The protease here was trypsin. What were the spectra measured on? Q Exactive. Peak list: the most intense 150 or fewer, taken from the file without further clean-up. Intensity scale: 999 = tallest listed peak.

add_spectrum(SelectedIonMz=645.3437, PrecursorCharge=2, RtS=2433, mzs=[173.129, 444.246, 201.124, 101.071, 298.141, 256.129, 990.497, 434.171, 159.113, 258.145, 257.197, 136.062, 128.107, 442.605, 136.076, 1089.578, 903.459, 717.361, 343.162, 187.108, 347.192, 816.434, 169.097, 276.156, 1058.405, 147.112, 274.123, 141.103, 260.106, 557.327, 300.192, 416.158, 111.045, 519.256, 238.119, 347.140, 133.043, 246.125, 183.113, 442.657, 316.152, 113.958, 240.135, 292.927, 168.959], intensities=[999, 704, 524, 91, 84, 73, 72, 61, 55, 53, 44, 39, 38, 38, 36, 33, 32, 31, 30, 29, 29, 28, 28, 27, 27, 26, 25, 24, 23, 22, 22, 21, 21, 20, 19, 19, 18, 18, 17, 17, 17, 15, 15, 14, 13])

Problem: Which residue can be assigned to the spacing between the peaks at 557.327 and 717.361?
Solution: That is a gap of 160.034, so it matches cysteine (C) with carbamidomethylation (residue mass 160.031).

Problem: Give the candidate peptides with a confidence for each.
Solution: TVVSSVC[+57.0215]IPAEK
How sure: 99%

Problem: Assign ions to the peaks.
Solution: 147.112 -> y1 | 276.156 -> y2 | 347.192 -> y3 | 444.246 -> y4 | 557.327 -> y5 | 717.361 -> y6 | 816.434 -> y7 | 903.459 -> y8 | 990.497 -> y9 | 1089.578 -> y10 | 201.124 -> b2 | 300.192 -> b3 | 258.145 -> y2-H2O | 183.113 -> b2-H2O | 173.129 -> a2 | 141.103 -> int PA-CO | 159.113 -> int VS-CO | 169.097 -> int PA | 187.108 -> int VS | 246.125 -> int C[+57.0215]I-CO | 260.106 -> int VC[+57.0215] | 274.123 -> int C[+57.0215]I | 298.141 -> int PAE | 347.140 -> int SVC[+57.0215] | 434.171 -> int SSVC[+57.0215] | 133.043 -> immonium C(cam)